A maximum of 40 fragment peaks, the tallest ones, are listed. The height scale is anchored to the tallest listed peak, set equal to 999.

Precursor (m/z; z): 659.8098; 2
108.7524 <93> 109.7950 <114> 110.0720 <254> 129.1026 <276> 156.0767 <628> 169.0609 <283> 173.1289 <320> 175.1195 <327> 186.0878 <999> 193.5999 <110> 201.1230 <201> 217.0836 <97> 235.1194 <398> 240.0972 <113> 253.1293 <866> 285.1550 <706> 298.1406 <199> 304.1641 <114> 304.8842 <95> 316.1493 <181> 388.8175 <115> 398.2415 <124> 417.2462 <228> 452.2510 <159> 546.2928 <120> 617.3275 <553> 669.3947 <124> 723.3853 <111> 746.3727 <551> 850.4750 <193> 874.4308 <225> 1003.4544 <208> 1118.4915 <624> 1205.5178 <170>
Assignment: LSDEQEAEIER
Confidence in the match: very high, 99%
Matched intensity: 41%
Bond coverage: 10 of 10
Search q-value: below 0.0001
Neutral mass: 1317.605 Da
Residues the ladder does not order: none
Explained peaks: 1118.4915 is y9+, 617.3275 is y5+, 746.3727 is y6+, 175.1195 is y1+, 173.1289 is a2+, 417.2462 is y3+, 874.4308 is y7+, 1003.4544 is y8+, 201.1230 is b2+, 298.1406 is b3-H2O+, 316.1493 is b3+, 1205.5178 is y10+, 546.2928 is y4+, 304.1641 is y2+

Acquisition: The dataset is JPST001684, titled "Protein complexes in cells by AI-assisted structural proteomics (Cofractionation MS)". The sample analysed here came from Bacillus subtilis subsp. subtilis str. 168. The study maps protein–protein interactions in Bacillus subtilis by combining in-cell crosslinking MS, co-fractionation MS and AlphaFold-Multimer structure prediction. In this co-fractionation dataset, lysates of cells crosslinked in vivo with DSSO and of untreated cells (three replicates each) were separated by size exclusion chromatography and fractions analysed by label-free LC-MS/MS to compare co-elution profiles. Recorded for this sample: strain: 168. The protease used was trypsin. The mass spectrometer used for acquisition was Q Exactive.